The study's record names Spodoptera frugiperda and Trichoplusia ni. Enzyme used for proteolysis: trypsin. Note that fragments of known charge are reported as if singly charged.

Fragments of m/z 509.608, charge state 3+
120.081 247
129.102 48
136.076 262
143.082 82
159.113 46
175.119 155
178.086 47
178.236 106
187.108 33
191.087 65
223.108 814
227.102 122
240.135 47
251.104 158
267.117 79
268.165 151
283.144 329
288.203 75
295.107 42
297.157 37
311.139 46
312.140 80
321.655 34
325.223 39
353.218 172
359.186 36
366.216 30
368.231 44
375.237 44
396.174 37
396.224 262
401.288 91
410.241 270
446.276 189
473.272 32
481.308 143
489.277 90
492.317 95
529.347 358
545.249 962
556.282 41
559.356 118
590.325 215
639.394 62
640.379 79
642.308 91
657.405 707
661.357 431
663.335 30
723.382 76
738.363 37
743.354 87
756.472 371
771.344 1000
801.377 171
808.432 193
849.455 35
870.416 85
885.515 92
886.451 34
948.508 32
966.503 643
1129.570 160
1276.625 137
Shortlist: {"RAMADPEVQQILR": "very strong"}
Explained intensity: 39% | Cleavages seen: 9 of 12 | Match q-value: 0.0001 | Measured neutral mass: 1525.802 Da | Stretches of unproven order: R1-M3, A4-D5
Peaks accounted for:
  175.12 y1
  288.20 y2
  401.29 y3
  529.35 y4
  657.41 y5
  756.47 y6
  885.52 y7
  359.19 b3
  545.25 b5
  642.31 b6
  321.66 b6++
  771.34 b7
  870.42 b8
  640.38 y5-NH3
  743.35 a7